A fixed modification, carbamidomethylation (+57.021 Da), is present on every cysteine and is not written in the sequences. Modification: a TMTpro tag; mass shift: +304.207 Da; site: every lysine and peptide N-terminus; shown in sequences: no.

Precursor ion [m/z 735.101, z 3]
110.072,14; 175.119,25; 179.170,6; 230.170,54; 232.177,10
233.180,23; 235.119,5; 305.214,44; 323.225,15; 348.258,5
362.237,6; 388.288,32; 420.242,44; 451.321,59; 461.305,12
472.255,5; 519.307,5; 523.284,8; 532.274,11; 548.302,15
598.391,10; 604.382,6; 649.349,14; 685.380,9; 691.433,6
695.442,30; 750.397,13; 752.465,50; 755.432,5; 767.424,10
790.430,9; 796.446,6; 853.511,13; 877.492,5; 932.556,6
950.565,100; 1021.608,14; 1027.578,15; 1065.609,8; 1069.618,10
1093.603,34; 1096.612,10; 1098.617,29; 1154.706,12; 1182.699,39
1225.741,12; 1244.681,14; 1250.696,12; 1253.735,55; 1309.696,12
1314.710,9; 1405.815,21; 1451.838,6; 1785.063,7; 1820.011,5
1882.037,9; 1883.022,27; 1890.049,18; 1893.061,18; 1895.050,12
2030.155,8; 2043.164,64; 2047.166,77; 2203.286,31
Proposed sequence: DQTTKAPTGPFK (prob. 0.99)
Modified residues: only the fixed ones
Formula: C81[13C]21H166N18[15N]6O28
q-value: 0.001
Order not shown by the fragments: none
Peaks accounted for: 451.321 -> y1 +K, 598.391 -> y2 +F, 695.442 -> y3 +P, 752.465 -> y4 +G, 853.511 -> y5 +T, 950.565 -> y6 +P, 1021.608 -> y7 +A, 420.242 -> b1 +D, 548.302 -> b2 +Q, 649.349 -> b3 +T, 750.397 -> b4 +T, 1182.699 -> b5 +K, 1253.735 -> b6 +A, 1451.838 -> b8 +PT, 932.556 -> y6-H2O, 1154.706 -> a5, 1225.741 -> a6, 2203.286 -> precursor, 305.214 -> cleaved tag

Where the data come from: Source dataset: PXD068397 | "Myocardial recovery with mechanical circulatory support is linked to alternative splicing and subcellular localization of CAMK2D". The sample was obtained from Homo sapiens. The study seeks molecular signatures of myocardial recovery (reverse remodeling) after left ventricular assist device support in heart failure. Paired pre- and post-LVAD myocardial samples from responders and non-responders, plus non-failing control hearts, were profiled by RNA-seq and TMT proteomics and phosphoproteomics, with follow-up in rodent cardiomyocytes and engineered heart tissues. For digestion, trypsin was used. The instrument used was Q Exactive HF-X. Processing: isotope clusters collapsed and converted to charge 1; other peaks left as measured.